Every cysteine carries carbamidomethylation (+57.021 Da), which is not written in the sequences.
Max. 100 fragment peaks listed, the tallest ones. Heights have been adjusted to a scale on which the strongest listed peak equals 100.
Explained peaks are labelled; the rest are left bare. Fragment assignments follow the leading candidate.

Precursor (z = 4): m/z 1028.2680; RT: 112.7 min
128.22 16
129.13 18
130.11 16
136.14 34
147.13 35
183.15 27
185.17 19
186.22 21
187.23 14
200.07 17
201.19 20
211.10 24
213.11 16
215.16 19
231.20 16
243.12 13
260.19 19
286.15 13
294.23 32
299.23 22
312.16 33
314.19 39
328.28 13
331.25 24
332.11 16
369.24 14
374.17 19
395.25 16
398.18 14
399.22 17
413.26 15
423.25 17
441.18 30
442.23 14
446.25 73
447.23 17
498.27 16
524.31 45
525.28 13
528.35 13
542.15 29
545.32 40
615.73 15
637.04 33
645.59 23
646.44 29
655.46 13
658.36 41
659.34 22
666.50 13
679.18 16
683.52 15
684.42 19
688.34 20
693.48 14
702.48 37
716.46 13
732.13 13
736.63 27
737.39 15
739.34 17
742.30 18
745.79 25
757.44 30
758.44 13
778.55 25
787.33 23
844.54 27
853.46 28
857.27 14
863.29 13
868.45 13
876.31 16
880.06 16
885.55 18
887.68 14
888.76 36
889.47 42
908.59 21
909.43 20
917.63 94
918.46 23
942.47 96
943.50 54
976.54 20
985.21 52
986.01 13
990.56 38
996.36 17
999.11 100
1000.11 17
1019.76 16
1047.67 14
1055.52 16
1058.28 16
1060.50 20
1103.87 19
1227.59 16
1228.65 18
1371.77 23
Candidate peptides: unknown

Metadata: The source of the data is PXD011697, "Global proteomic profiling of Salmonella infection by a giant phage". The analysed material came from Salmonella phage SPN3US. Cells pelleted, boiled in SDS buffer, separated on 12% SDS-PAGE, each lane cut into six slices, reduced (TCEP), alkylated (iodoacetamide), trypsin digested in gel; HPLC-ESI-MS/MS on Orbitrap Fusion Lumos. Recorded for this sample: material: cells; medium: M9CA medium with glucose. The proteins underwent trypsin digestion. Mass spectrometer: Orbitrap Fusion Lumos. Fragments were measured at unit resolution, so match them within 0.5 m/z.